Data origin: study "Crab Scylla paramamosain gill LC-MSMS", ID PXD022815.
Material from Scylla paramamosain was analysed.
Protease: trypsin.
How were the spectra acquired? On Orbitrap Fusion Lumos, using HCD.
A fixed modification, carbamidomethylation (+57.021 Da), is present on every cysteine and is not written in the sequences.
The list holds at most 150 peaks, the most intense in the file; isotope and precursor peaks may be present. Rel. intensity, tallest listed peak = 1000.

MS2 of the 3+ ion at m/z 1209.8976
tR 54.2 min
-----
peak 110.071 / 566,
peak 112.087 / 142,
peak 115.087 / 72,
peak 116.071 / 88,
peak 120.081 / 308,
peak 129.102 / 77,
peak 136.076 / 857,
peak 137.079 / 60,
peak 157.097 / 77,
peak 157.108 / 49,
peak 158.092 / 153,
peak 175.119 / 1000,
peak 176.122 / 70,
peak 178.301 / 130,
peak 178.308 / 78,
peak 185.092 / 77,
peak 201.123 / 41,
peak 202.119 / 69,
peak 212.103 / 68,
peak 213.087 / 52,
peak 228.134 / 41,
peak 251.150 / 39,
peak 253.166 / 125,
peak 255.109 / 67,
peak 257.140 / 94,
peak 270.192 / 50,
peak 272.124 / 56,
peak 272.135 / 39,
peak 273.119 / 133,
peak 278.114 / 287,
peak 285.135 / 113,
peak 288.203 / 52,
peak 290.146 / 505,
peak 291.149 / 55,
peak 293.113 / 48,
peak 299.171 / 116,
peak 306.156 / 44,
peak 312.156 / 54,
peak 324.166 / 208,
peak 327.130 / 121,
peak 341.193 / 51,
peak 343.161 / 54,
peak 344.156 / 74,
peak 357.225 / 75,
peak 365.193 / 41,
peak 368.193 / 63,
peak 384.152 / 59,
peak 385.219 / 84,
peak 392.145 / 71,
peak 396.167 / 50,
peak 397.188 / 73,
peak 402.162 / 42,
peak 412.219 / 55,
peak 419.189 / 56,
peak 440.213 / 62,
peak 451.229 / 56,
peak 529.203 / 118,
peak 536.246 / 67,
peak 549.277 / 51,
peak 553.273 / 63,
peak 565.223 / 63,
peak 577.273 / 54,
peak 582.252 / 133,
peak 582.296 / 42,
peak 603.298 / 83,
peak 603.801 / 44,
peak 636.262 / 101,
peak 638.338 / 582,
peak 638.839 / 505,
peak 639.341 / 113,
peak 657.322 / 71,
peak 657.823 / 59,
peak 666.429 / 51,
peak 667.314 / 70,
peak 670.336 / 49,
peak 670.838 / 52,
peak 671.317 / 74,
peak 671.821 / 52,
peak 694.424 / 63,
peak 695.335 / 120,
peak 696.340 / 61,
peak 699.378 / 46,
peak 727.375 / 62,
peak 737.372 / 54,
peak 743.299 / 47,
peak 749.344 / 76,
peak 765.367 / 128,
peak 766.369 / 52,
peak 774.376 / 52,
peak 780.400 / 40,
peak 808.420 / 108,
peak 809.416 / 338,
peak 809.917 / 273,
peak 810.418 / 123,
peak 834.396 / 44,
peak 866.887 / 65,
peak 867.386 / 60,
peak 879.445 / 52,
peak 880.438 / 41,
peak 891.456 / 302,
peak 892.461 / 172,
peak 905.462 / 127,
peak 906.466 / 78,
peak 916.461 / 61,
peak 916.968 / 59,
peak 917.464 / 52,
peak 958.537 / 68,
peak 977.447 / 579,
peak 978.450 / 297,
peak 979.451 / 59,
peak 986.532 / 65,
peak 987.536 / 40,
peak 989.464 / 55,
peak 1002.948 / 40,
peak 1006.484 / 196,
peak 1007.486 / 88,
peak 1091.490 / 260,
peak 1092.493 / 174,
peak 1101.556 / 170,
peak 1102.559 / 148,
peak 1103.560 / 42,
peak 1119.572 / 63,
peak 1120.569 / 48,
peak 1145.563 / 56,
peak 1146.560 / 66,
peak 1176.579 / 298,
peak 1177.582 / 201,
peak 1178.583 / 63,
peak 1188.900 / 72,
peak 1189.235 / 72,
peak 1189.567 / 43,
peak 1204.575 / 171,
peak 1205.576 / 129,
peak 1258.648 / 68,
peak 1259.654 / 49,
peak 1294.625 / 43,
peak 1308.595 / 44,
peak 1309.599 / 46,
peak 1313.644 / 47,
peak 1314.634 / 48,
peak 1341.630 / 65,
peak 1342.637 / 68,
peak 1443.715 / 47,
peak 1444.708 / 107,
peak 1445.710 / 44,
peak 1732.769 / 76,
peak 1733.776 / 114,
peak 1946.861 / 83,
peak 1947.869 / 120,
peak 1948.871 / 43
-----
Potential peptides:
* GGYFPSRPDNIHFEDVDGVADIRDM(ox)LLYEDR, probability 99%
Formula: C159H235N43O53S; Calculated monoisotopic mass: 3626.6736 Da; Intensity explained: 68%; Cleavages seen: 15 of 30; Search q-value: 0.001; Organism: Scylla paramamosain; Precursor neutral mass: 3626.671 Da; Order not shown by the fragments: G1-Y3, F4-R7, P8-D9, F13-D15, V16-D17, G18-D21, I22-M25
Peaks accounted for:
m/z 175.119: y1 +R
m/z 290.146: y2 +D
m/z 419.189: y3 +E
m/z 582.252: y4 +Y
m/z 695.335: y5 +L
m/z 808.420: y6 +L
m/z 670.336: y10 2+
m/z 278.114: b3 +GGY
m/z 765.367: b7
m/z 977.447: b9 +PD
m/z 1091.490: b10 +N
m/z 1204.575: b11 +I
m/z 1341.630: b12 +H
m/z 671.317: b12 2+
m/z 1732.769: b15 +FED
m/z 866.887: b15 2+
m/z 1946.861: b17 +VD
m/z 157.108: y1-H2O
m/z 158.092: y1-NH3
m/z 272.135: y2-H2O
m/z 273.119: y2-NH3
m/z 402.162: y3-NH3
m/z 565.223: y4-NH3
m/z 891.456: y7-CH4SO
m/z 1006.484: y8-CH4SO
m/z 638.338: y10-CH4SO 2+
m/z 737.372: a7
m/z 1176.579: a11
m/z 1313.644: a12
m/z 129.102: internal-GV-CO
m/z 157.097: internal-GV
m/z 185.092: internal-PS
m/z 213.087: internal-PD
m/z 228.134: internal-NI
m/z 251.150: internal-IH
m/z 257.140: internal-HF-CO
m/z 270.192: internal-IR
m/z 272.124: internal-VDG
m/z 285.135: internal-HF
m/z 293.113: internal-YE
m/z 327.130: internal-PDN
m/z 341.193: internal-PSR
m/z 343.161: internal-DNI
m/z 365.193: internal-NIH
m/z 385.219: internal-DIR
m/z 392.145: internal-FED
m/z 440.213: internal-PDNI
m/z 529.203: internal-HFED
m/z 553.273: internal-PSRPD
m/z 577.273: internal-PDNIH
m/z 667.314: internal-PSRPDN
m/z 110.071: imm. H
m/z 112.087: imm. R-NH3
m/z 120.081: imm. F
m/z 136.076: imm. Y
m/z 137.079: imm. Y iso1
m/z 176.122: y1 iso1
m/z 291.149: y2 iso1
m/z 638.839: y10-CH4SO 2+ iso1
m/z 639.341: y10-CH4SO 2+ iso2
m/z 670.838: y10 2+ iso1
m/z 671.821: b12 2+ iso1
m/z 696.340: y5 iso1
m/z 766.369: b7 iso1
m/z 867.386: b15 2+ iso1
m/z 892.461: y7-CH4SO iso1
m/z 978.450: b9 iso1
m/z 979.451: b9 iso2
m/z 1007.486: y8-CH4SO iso1
m/z 1092.493: b10 iso1
m/z 1177.582: a11 iso1
m/z 1178.583: a11 iso2
m/z 1205.576: b11 iso1
m/z 1342.637: b12 iso1
m/z 1733.776: b15 iso1
m/z 1947.869: b17 iso1
m/z 1948.871: b17 iso2